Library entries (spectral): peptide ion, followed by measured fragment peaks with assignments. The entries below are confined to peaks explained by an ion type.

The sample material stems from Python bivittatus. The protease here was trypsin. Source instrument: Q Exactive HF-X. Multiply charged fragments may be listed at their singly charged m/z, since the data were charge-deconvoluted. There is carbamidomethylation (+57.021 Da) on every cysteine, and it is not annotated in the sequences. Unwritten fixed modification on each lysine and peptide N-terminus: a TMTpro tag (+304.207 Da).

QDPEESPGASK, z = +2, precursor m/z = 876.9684
305.214; 144 "tag ion"
405.279; 45 "a1"
433.273; 263 "b1"
451.320; 234 "y1"
538.352; 178 "y2"
548.300; 999 "b2"
603.327; 22 "y9^2+"
609.388; 62 "y3"
666.411; 60 "y4"
763.463; 694 "y5"
774.396; 94 "b4"
850.495; 118 "y6"
851.498; 126 "y6 M+1"
903.438; 95 "b5"
904.443; 102 "b5 M+1"
972.460; 26 "b6-H2O"
979.539; 70 "y7"
990.472; 113 "b6"
1320.660; 113 "y10"
Probability: 99%

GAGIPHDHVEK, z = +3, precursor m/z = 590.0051
110.072; 317 "imm H"
207.124; 70 "internal PH-CO"
209.140; 81 "internal HV-CO"
225.098; 55 "internal HD-CO"
235.119; 178 "internal PH"
237.135; 74 "internal HV"
253.093; 214 "internal HD"
305.214; 80 "tag ion"
348.167; 27 "internal HVE-H2O"
350.146; 213 "internal PHD"
352.161; 53 "internal DHV"
362.236; 33 "b1"
366.177; 16 "internal HVE"
433.273; 60 "b2"
451.320; 245 "y1"
457.257; 24 "y5-H2O^2+"
481.204; 17 "internal DHVE"
487.205; 85 "internal PHDH"
490.294; 479 "b3"
534.791; 37 "y6^2+"
562.352; 78 "y2-H2O"
575.384; 324 "a4"
580.363; 600 "y2"
586.273; 83 "internal PHDHV"
603.379; 999 "b4"
679.431; 357 "y3"
700.433; 16 "b5"
715.315; 53 "internal PHDHVE"
809.495; 70 "a6"
816.490; 413 "y4"
837.489; 153 "b6"
931.517; 187 "y5"
952.516; 434 "b7"
1061.581; 286 "a8"
1068.577; 44 "y6"
1071.567; 26 "b8-H2O"
1089.575; 297 "b8"
1147.618; 69 "y7-H2O"
1160.649; 113 "a9"
1165.628; 437 "y7"
1188.644; 92 "b9"
1317.683; 64 "b10"
1767.999; 443 "precursor"
Probability: 99%